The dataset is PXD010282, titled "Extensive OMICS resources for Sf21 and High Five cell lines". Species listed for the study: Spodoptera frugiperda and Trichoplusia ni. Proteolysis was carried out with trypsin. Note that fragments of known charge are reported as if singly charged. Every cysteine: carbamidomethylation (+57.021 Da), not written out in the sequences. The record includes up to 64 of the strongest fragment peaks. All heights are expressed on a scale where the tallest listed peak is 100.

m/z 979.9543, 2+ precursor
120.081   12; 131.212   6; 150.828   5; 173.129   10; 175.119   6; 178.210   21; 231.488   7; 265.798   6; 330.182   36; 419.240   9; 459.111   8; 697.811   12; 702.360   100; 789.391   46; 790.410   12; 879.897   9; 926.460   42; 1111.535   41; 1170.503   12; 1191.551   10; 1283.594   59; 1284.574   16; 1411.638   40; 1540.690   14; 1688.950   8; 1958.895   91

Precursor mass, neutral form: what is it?
1957.894 Da, which is the difference m/z − 1.00728 multiplied by 2.

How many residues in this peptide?
Length: 18 residues.

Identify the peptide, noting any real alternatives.
VTFAEQGDGQHSPGEMLR
Conf.: 99%

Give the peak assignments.
m/z 120.081: imm(F)
m/z 173.129: a2
m/z 175.119: y1
m/z 330.182: b3-H2O
m/z 419.240: y3
m/z 697.811: b14-NH3²⁺
m/z 702.360: y6
m/z 789.391: y7
m/z 879.897: y16²⁺
m/z 926.460: y8
m/z 1111.535: y10
m/z 1170.503: b11
m/z 1283.594: y12
m/z 1411.638: b14
m/z 1540.690: b15
m/z 1958.895: p

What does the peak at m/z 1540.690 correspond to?
The identity of the m/z 1540.690 peak is b15: the first 15 residues (VTFAEQGDGQHSPGE), charge 1+.

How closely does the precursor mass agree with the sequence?
By calculation the m/z is 979.9549, which means an error of -0.6 ppm.

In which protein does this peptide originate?
Motile sperm domain-containing protein 2-like (LOC118281058, A0A2H1WZP6, Spodoptera frugiperda), residues 245 to 262 (other genes whose proteins hold it: 1).